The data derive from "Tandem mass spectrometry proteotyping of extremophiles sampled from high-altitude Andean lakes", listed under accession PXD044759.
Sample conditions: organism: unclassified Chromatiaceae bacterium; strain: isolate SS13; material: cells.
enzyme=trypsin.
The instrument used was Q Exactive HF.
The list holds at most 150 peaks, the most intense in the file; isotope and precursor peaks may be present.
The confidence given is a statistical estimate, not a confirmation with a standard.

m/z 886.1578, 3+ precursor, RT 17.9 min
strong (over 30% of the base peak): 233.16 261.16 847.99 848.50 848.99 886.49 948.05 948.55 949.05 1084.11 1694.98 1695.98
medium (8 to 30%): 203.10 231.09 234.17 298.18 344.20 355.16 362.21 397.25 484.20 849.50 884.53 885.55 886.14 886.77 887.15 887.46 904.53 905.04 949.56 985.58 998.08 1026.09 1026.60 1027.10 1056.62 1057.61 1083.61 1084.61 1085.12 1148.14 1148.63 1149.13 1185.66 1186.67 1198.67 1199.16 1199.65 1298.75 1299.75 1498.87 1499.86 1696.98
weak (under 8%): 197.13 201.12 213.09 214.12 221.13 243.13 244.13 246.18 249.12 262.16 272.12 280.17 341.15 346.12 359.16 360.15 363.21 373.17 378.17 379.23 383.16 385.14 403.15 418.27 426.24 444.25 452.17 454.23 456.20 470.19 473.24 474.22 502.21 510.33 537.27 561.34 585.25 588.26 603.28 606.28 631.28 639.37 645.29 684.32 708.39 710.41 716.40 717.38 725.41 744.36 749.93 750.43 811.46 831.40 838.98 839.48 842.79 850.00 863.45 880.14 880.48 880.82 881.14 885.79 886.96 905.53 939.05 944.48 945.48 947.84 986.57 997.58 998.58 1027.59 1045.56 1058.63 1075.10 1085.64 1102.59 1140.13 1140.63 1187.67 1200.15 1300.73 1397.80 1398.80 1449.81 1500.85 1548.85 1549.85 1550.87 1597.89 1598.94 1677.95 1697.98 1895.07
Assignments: 197.13 int(PV), 201.12 y4-17(2+), 221.13 int(FT-28), 233.16 a2, 234.17 a2 13C, 243.13 int(IE), 244.13 int(GVS), 246.18 y2, 249.12 int(FT), 261.16 b2, 262.16 b2 13C, 272.12 int(DGV), 280.17 int(SIP-18), 298.18 int(SIP), 344.20 b3-18, 346.12 int(TED), 359.16 int(DGVS), 360.15 int(FTE-18), 362.21 b3, 363.21 b3 13C, 378.17 int(FTE), 397.25 int(VSIP), 403.15 int(TEDG), 418.27 y4, 473.24 b4-18, 510.33 int(PVTVI), 588.26 b5-18, 606.28 b5, 639.37 int(PVTVIE), 645.29 b6-18, 744.36 b7-18, 749.93 y14(2+), 750.43 y14(2+) 13C, 831.40 b8-18, 838.98 y16-18(2+), 839.48 y16-18(2+) 13C, 847.99 y16(2+), 848.50 y16(2+) 13C, 848.99 y16(2+) 13C2, 849.50 y16(2+) 13C3, 880.14 precursor-18(3+), 880.48 precursor-18(3+) 13C, 880.82 precursor-18(3+) 13C2, 884.53 y8, 904.53 y17(2+), 905.04 y17(2+) 13C, 905.53 y17(2+) 13C2, 939.05 y18-18(2+), 944.48 b9-18, 945.48 b9-18 13C, 948.05 y18(2+), 948.55 y18(2+) 13C, 949.05 y18(2+) 13C2, 949.56 y18(2+) 13C3, 985.58 y9, 997.58 y19(2+), 998.08 y19(2+) 13C, 998.58 y19(2+) 13C2, 1026.09 y20(2+), 1026.60 y20(2+) 13C, 1027.10 y20(2+) 13C2, 1056.62 y10, 1075.10 y21-17(2+), 1083.61 y21(2+), 1084.11 y21(2+) 13C, 1084.61 y21(2+) 13C2, 1148.14 y22(2+), 1185.66 y11, 1186.67 y11 13C, 1187.67 y11 13C2, 1198.67 y23(2+), 1298.75 y12, 1299.75 y12 13C, 1397.80 y13, 1398.80 y13 13C, 1498.87 y14, 1677.95 y16-17, 1694.98 y16, 1695.98 y16 13C, 1696.98 y16 13C2, 1697.98 y16 13C3, 1895.07 y18
Ranked matches:
- IFTEDGVSIPVTVIEATPNRVTAVK, confident, 99%
Monoisotopic mass: 2655.4483 Da
Cleavages seen: 17 of 24
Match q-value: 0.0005
Residues the ladder does not order: I1-F2, P10-V11, P18-V21, T22-A23, V24-K25